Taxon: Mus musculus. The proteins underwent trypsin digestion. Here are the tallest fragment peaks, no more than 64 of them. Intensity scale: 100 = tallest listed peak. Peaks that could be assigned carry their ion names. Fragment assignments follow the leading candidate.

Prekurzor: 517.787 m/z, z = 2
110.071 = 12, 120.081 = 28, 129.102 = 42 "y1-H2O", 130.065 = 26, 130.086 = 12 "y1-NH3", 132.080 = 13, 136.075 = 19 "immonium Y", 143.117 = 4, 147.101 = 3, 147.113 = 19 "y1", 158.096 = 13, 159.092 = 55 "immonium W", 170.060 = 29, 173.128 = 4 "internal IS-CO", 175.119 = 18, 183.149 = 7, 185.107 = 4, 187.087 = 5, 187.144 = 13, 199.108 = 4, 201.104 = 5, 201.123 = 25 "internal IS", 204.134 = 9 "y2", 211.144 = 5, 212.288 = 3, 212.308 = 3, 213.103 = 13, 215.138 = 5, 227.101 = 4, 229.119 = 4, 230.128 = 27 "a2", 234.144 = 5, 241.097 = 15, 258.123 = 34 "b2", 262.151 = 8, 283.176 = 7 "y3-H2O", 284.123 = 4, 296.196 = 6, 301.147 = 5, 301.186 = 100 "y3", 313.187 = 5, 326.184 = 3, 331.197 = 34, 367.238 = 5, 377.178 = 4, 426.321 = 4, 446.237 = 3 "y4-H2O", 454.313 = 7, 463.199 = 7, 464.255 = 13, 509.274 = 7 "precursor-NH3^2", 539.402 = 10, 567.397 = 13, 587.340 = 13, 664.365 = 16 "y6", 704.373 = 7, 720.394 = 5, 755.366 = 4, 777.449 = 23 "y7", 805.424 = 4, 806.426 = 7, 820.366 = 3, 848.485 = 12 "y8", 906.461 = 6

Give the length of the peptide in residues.
The peptide has 9 residues.

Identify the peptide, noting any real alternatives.
WAISLYPGK
Confidence in the match: 99%